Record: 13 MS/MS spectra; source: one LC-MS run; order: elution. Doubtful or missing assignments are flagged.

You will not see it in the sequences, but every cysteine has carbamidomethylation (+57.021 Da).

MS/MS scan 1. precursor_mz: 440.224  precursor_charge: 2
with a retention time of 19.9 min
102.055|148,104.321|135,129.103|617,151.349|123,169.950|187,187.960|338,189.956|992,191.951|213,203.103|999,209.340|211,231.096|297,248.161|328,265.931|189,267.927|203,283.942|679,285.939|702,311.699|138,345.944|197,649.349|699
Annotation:
248.161 → y2 +TK
649.349 → y6
231.096 → b2 +TE
129.103 → y1-H2O
203.103 → a2
102.055 → immonium E
Potential peptides:
1. TENSSLTK (confidence 0.45)

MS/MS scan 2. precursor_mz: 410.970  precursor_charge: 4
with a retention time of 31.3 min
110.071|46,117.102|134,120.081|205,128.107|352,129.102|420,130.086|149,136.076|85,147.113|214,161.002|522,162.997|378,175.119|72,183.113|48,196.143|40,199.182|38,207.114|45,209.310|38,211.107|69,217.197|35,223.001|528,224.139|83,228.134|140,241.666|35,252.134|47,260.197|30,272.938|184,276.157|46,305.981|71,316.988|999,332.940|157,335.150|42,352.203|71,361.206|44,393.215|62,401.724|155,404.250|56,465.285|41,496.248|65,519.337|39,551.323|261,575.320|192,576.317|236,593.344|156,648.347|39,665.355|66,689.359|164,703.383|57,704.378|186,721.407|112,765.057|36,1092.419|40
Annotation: no ion series assigned
Potential peptides: no peptide assigned

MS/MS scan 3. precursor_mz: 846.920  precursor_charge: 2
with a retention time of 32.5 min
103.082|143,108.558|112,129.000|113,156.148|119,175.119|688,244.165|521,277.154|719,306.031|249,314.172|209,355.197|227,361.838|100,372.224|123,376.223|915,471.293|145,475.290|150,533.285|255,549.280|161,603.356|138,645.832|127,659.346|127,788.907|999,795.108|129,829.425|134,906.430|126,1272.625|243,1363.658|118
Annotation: no ion series assigned
Potential peptides: no reliable match

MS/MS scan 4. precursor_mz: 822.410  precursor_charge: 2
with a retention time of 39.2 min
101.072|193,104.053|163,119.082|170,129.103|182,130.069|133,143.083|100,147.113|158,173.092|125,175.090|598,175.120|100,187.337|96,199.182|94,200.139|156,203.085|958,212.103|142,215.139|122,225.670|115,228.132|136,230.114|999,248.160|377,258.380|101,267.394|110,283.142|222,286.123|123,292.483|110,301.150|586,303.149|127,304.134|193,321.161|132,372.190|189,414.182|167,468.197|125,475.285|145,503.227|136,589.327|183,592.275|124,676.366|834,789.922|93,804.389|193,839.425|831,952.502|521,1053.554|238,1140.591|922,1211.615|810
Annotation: no ion series assigned
Potential peptides: unassigned
A peptide near this m/z would explain some peaks: MATQASTLYSNNITK (2+), giving y1 147.113, b2 203.085, y2 248.160, b3 304.134, y4 475.285, b5 503.227, y5 589.327, y6 676.366, b8 804.389, y7 839.425, y9 1053.554, y10 1140.591

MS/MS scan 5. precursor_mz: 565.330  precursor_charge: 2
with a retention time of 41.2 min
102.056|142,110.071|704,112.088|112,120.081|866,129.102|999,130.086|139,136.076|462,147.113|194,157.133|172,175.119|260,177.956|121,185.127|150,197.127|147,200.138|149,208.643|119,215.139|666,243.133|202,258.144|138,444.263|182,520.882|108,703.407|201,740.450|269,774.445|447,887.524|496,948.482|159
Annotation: no ion series assigned
Potential peptides: unidentified

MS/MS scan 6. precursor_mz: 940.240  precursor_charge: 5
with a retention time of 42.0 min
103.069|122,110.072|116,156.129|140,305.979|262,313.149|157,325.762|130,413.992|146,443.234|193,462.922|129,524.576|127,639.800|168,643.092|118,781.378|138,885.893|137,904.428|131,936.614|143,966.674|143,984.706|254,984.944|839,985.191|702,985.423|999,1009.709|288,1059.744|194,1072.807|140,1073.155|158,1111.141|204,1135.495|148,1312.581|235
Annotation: no ion series assigned
Potential peptides: no peptide assigned

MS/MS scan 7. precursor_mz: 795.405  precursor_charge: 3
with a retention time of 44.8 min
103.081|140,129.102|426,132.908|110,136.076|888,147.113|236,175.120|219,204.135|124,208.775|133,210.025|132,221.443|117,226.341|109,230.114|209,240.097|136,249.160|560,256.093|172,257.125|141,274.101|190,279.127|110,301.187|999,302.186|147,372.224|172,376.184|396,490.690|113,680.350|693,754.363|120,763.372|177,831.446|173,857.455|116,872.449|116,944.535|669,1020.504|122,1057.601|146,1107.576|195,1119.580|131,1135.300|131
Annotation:
147.113 → y1 +K
204.135 → y2 +G
301.187 → y3 +P
372.224 → y4 +A
857.455 → y8
1020.504 → y9 +Y
129.102 → y1-H2O
230.114 → internal-AAS
136.076 → immonium Y
Potential peptides:
1. KPQTVAASSIYSMYTQQQAPGK (confidence 0.90)

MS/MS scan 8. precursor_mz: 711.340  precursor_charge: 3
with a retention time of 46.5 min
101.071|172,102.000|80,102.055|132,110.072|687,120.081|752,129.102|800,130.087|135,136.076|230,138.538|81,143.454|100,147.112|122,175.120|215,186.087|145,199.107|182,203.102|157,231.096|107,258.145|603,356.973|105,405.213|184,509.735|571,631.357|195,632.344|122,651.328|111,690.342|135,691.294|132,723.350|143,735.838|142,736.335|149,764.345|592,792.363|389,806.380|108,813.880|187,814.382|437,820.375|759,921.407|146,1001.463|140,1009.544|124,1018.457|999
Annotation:
175.120 → y1 +R
632.344 → y6
792.363 → y7 +C
921.407 → y8 +E
1018.457 → y9 +P
509.735 → y9^2
1001.463 → b10
102.055 → a1
101.071 → immonium Q
120.081 → immonium F
Potential peptides:
1. EGQKADFPAGIPECGTDALR (confidence 0.90)

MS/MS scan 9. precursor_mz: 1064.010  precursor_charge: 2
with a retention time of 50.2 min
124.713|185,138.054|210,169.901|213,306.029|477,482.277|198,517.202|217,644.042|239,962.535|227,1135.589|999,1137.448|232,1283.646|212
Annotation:
962.535 → y8
1283.646 → y11 +SSF
517.202 → b4
Potential peptides:
1. (-17.03)-QQNYQQASSFPPHEELLK (confidence 0.60)

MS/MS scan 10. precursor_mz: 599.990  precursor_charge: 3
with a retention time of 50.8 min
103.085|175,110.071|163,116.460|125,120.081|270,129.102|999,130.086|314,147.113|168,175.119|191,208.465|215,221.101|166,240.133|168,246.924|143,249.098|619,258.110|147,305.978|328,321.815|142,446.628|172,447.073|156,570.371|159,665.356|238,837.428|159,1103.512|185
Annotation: no ion series assigned
Potential peptides: no peptide assigned

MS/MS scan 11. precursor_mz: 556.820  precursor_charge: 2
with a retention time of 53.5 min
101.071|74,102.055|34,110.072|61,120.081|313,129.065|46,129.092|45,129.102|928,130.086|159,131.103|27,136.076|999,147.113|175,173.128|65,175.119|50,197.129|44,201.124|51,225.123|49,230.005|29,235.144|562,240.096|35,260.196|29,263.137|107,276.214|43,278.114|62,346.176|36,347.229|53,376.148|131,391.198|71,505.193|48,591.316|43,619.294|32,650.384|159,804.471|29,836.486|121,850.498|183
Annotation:
147.113 → y1 +K
260.196 → y2 +I
650.384 → y5 +YNL
850.498 → y7 +TV
263.137 → b2 +YV
129.102 → y1-H2O
130.086 → y1-NH3
346.176 → b3-H2O
235.144 → a2
173.128 → internal-VT-CO
201.124 → internal-VT
278.114 → internal-YN
391.198 → internal-YNL
136.076 → immonium Y
Potential peptides:
1. YVTVYNLIK (confidence 0.70)

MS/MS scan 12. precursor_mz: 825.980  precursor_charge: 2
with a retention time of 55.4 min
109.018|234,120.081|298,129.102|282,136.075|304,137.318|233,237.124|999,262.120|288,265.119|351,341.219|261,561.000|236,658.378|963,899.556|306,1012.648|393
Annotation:
658.378 → y6
899.556 → y8 +IK
1012.648 → y9 +L
265.119 → b2 +TY
129.102 → y1-H2O
237.124 → a2
262.120 → internal-FN
341.219 → internal-NIL
120.081 → immonium F
136.075 → immonium Y
Potential peptides:
1. TYFNILIKPETLAK (confidence 0.90)

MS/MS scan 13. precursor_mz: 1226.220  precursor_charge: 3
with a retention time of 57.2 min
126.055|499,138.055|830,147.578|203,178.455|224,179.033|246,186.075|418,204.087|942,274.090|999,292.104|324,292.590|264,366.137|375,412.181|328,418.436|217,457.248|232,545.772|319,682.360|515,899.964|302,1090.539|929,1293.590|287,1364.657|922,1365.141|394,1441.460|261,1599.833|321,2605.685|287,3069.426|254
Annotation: no ion series assigned
Potential peptides: no reliable match

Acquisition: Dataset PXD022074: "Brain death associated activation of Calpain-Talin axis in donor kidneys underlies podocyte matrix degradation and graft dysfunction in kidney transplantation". The sample comes from Homo sapiens. The sample: run type: fraction series; material: kidney cortex biopsy, pooled; fraction: gel slice 06. Protease: trypsin. Tandem mass spectra were obtained on Q Exactive HF.